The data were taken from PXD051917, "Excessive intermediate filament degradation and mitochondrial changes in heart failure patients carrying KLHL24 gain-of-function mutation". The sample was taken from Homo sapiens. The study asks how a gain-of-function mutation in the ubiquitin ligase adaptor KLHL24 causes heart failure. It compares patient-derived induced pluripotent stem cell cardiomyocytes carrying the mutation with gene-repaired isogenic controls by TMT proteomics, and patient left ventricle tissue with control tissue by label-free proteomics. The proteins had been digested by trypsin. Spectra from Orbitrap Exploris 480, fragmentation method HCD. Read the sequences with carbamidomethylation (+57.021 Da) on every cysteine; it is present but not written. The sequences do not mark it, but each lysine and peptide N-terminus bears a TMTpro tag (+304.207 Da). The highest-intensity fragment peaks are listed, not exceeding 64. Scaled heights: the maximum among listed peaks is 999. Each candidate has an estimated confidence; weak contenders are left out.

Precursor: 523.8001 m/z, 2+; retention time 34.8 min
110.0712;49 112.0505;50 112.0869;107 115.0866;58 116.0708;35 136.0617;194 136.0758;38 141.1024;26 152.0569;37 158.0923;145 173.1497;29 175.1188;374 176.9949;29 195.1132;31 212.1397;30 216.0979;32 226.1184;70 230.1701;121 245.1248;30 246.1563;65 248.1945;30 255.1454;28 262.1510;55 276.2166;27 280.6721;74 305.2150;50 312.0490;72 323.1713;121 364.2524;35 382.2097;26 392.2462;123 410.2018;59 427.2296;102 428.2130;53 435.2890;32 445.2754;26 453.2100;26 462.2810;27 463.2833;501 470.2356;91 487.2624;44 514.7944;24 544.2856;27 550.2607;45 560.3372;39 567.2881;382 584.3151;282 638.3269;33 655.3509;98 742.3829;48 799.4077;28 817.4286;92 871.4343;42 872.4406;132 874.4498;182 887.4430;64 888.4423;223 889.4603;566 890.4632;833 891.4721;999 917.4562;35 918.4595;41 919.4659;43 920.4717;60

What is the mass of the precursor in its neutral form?
1045.586 Da, which is the difference m/z − 1.00728 multiplied by 2.

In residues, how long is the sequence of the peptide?
7 residues.

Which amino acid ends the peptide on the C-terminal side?
R, that is, arginine.

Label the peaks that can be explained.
[(112.0869, "Imm-R-NH3"), (158.0923, "y1-NH3"), (175.1188, "y1"), (245.1248, "y2-NH3"), (262.1510, "y2"), (305.2150, "tag ion"), (323.1713, "int PPQ"), (364.2524, "a1"), (392.2462, "b1"), (410.2018, "int PPQS"), (435.2890, "a2"), (445.2754, "b2-H2O"), (463.2833, "b2"), (470.2356, "y4-NH3"), (487.2624, "y4"), (514.7944, "precursor-H2O(2+)"), (560.3372, "b3"), (567.2881, "y5-NH3"), (584.3151, "y5"), (638.3269, "y6-NH3"), (655.3509, "y6")]

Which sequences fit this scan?
SAPPQSR - 0.98

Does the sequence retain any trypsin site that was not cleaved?
No missed sites.

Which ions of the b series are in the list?
b1, b2 and b3.